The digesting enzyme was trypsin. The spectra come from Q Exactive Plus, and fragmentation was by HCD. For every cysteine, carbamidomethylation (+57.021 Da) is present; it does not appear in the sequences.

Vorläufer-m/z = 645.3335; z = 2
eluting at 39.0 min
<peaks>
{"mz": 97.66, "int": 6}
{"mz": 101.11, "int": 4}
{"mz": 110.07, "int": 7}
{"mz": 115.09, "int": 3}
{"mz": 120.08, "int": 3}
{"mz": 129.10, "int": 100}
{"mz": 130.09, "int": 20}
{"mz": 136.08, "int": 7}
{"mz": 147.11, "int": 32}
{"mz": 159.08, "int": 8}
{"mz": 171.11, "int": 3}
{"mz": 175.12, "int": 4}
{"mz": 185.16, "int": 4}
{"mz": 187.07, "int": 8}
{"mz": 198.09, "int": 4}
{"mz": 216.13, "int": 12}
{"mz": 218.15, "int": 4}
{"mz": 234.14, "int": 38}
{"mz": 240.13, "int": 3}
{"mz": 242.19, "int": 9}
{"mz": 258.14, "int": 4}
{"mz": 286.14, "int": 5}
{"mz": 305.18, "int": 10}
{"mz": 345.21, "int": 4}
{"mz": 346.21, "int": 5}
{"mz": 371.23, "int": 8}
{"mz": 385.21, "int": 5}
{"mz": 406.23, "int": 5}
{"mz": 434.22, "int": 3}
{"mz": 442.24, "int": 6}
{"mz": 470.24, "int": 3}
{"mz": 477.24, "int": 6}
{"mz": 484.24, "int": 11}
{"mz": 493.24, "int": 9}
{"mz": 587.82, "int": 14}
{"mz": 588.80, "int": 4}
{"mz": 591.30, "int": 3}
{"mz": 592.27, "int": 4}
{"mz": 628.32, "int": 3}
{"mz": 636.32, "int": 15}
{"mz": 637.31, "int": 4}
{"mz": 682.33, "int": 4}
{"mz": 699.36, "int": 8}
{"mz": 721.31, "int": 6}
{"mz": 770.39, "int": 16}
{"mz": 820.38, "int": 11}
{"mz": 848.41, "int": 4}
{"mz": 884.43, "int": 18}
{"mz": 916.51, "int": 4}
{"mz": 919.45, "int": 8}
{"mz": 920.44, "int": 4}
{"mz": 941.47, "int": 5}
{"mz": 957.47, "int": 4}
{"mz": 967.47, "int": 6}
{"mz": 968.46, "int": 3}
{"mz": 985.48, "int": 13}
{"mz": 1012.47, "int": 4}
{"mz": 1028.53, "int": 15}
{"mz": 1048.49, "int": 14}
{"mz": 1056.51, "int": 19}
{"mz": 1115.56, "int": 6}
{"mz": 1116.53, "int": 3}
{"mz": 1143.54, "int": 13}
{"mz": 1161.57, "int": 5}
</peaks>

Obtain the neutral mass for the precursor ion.
In daltons, 1288.652, from (m/z − 1.00728) × 2.

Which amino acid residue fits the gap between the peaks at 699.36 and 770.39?
Observed difference: 71.03. Matching residue: alanine (A). Residue mass: 71.04.

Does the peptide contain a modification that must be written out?
Yes, modified as follows: deamidation on N1.

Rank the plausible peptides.
N[Deamidated]AVRWAANTASK (very high)

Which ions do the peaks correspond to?
101.11 is K immonium | 129.10 is y1-18 | 130.09 is y1-17 | 147.11 is y1 | 159.08 is a2 | 171.11 is int(AV) | 187.07 is b2 | 216.13 is y2-18 | 234.14 is y2 | 258.14 is a3 | 286.14 is b3 | 305.18 is y3 | 406.23 is y4 | 442.24 is b4 | 484.24 is b9-18(2+) | 493.24 is b9(2+) | 587.82 is y11(2+) | 591.30 is y6 | 628.32 is b5 | 636.32 is prec-18(2+) | 682.33 is b6-17 | 699.36 is b6 | 770.39 is b7 | 884.43 is b8 | 967.47 is b9-18 | 968.46 is b9-17 | 985.48 is b9 | 1028.53 is a10 | 1056.51 is b10 | 1115.56 is a11 | 1143.54 is b11

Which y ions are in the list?
y1, y2, y3, y4, y6 and y11.

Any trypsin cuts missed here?
Missed cleavage count: 1; located after R4.

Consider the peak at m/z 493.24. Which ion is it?
Identity of m/z 493.24: b9(2+) - the first 9 residues (NAVRWAANT), charge 2+.

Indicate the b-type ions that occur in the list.
b2, b3, b4, b5, b6, b7, b8, b9, b10 and b11.